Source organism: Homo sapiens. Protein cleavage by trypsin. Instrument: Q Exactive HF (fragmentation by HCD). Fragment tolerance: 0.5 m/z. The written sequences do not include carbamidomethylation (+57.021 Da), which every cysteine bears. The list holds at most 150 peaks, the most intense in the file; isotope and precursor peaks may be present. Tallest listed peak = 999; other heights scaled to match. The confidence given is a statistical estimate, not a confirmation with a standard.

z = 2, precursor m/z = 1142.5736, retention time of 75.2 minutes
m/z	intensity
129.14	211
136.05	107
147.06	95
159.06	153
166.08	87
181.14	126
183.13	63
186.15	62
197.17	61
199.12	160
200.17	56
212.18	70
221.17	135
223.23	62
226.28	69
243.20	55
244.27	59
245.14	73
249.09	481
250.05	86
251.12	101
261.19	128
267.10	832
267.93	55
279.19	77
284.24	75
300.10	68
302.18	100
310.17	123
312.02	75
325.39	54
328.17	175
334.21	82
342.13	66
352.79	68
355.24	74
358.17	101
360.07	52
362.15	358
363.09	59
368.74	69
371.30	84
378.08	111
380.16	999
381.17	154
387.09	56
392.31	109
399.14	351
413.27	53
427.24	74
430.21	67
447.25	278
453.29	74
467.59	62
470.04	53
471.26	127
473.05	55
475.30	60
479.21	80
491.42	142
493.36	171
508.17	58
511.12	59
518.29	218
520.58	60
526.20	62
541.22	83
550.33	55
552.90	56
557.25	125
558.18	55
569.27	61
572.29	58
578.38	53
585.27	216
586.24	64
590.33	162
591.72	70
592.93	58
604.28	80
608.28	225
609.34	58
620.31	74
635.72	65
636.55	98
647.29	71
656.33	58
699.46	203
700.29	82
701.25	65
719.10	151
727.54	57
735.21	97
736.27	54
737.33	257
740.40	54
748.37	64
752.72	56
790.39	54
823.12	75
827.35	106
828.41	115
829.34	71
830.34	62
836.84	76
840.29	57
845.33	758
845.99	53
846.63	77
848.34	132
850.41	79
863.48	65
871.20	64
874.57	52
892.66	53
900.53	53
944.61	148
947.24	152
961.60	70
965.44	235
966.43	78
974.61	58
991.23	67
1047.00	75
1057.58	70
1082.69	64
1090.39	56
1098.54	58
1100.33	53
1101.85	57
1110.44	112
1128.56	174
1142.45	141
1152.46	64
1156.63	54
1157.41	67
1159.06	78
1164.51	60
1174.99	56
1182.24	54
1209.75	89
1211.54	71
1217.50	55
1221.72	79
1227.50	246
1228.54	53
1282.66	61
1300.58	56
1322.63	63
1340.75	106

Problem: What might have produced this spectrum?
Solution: EHLIDELDYVLVPTEAWNK
How sure: 99%

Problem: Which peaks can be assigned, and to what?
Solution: 147.06 -> y1; 261.19 -> y2; 447.25 -> y3; 518.29 -> y4; 647.29 -> y5; 748.37 -> y6; 845.33 -> y7; 944.61 -> y8; 1057.58 -> y9; 1156.63 -> y10; 267.10 -> b2; 380.16 -> b3; 493.36 -> b4; 608.28 -> b5; 737.33 -> b6; 850.41 -> b7; 965.44 -> b8; 1128.56 -> b9; 1227.50 -> b10; 1340.75 -> b11; 129.14 -> y1-H2O; 430.21 -> y3-NH3; 827.35 -> y7-H2O; 828.41 -> y7-NH3; 249.09 -> b2-H2O; 362.15 -> b3-H2O; 475.30 -> b4-H2O; 590.33 -> b5-H2O; 1110.44 -> b9-H2O; 1322.63 -> b11-H2O; 136.05 -> imm. Y; 159.06 -> imm. W; 363.09 -> b3-H2O 13C; 381.17 -> b3 13C; 609.34 -> b5 13C; 829.34 -> y7-NH3 13C; 966.43 -> b8 13C; 1228.54 -> b10 13C

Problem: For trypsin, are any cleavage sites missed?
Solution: Missed cleavages: none.

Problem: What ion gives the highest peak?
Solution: Assignment for m/z 380.16: b3, i.e. the first 3 residues (EHL), charge 1+.

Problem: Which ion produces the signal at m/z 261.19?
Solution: m/z 261.19 is identified as y2, representing the last 2 residues (NK), charge 1+.